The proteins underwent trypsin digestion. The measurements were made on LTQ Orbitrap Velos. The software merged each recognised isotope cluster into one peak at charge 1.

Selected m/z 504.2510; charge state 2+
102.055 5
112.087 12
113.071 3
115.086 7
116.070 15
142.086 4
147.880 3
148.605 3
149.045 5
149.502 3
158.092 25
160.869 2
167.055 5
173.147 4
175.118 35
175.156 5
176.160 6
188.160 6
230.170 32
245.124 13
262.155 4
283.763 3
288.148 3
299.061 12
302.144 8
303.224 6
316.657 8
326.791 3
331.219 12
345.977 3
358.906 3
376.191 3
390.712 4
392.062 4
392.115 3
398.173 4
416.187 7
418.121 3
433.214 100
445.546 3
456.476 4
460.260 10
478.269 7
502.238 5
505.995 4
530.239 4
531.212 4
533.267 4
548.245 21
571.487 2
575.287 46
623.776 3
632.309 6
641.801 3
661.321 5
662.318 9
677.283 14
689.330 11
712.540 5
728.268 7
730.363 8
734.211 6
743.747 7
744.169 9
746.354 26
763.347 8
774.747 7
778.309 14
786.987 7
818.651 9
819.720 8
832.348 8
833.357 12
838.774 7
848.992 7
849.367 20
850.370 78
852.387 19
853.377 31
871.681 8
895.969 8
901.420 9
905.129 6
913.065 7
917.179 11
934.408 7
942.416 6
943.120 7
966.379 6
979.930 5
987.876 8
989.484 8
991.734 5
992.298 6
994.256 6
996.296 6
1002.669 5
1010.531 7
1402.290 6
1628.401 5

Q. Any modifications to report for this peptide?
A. Reportable modification: yes; a TMT 6/10/11-plex tag on the N-terminus and deamidation on N3.

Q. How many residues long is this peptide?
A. Residue count: 8.

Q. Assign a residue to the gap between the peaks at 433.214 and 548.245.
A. The step is 115.031; asparagine (N) with deamidation has residue mass 115.027 and matches it.

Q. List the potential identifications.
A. [+229.1629]-TEN[+0.9840]GGGSR - high, 99%

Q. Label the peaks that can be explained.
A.
175.118	y1
262.155	y2
376.191	y4
433.214	y5
548.245	y6
677.283	y7
331.219	b1
460.260	b2
575.287	b3
632.309	b4
689.330	b5
746.354	b6
158.092	y1-NH3
245.124	y2-NH3
302.144	y3-NH3
416.187	y5-NH3
531.212	y6-NH3
303.224	a1
102.055	immonium E
112.087	immonium R-NH3
230.170	cleaved tag

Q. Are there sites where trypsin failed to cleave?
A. No missed cleavages.

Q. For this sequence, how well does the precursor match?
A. Error -0.8 ppm vs. calculated m/z 504.2514.